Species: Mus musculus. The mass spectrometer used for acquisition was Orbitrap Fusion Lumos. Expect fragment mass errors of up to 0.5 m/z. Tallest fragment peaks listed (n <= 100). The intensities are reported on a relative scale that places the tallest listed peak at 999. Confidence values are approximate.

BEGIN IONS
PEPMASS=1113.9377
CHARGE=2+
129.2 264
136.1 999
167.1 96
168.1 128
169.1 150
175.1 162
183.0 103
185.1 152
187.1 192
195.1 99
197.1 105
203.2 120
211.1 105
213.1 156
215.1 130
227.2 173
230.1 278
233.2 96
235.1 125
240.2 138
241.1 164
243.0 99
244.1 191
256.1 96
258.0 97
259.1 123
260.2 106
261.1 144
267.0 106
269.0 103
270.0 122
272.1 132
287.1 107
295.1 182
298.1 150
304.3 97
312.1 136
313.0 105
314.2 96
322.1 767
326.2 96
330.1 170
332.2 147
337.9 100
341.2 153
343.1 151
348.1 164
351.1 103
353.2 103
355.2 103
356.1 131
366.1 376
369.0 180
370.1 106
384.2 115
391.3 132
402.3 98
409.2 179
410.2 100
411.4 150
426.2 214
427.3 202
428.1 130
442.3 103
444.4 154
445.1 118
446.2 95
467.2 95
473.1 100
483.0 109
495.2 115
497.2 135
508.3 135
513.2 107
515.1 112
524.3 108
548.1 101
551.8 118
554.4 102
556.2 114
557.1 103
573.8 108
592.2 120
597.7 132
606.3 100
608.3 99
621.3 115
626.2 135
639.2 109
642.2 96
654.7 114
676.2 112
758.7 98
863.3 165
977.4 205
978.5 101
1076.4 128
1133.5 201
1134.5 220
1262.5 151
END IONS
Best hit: no confident match